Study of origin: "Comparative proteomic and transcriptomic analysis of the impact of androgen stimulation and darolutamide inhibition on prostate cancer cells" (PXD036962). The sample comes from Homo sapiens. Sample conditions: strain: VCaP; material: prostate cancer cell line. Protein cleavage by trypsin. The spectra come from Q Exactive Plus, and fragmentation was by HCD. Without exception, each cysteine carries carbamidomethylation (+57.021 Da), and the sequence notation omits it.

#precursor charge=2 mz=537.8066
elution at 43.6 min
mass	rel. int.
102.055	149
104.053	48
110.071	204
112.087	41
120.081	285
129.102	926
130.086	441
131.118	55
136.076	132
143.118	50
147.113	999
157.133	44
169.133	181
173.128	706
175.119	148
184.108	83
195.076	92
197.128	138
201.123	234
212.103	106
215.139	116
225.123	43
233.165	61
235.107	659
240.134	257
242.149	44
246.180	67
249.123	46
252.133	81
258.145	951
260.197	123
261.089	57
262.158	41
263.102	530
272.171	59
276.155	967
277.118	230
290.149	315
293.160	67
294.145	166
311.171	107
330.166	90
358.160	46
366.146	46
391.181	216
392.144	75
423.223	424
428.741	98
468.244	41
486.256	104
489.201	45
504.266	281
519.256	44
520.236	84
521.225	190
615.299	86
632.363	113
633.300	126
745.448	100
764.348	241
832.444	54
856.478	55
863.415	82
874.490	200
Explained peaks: y1 = 147.11, y2 = 260.20, y4 = 504.27, y5 = 632.36, y6 = 745.45, y7 = 874.49, b2 = 201.12, b3 = 330.17, y1-H2O = 129.10, y1-NH3 = 130.09, y4-H2O = 486.26, y7-H2O = 856.48, y7-H2O++ = 428.74, a2 = 173.13, internal DEL = 358.16, imm(E) = 102.06
Proposed sequence: SIEIKDELK
Confidence: confident
Modified residues: none
Chemical formula: C47H83N11O17
Error: +1.7 ppm
Intensity explained: 36%
Backbone bonds with an ion: 6 of 8
From protein: UPF0461 protein C5orf24 (C5orf24, Q7Z6I8)
Protein's organism: Homo sapiens